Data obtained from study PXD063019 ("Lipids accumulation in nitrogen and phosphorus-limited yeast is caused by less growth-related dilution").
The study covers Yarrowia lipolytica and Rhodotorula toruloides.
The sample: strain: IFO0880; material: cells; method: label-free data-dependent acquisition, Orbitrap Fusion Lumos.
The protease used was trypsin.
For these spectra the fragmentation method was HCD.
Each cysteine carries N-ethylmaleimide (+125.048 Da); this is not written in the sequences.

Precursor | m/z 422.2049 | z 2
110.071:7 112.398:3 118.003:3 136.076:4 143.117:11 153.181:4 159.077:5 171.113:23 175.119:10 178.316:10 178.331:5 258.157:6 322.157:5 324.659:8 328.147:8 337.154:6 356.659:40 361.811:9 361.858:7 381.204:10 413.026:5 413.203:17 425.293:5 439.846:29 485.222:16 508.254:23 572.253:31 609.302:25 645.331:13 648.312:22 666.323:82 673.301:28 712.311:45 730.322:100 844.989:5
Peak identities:
730.322 y6
666.323 y6-CH4SO
712.311 y6-H2O
356.659 y6-H2O++
572.253 y4
673.301 y5
609.302 y5-CH4SO
508.254 y4-CH4SO
171.113 b2
413.203 precursor-H2O++
485.222 y3
143.117 a2
175.119 y1
328.147 y5-H2O++
337.154 y5++
258.157 y2-CH4SO
322.157 y2
159.077 internal-GT
136.076 Y immonium
Top candidate: IGTSYM(+15.99)R (very strong)
Modifications: oxidation on M6 | Formula: C35H58N10O12S | Order taken from the database: none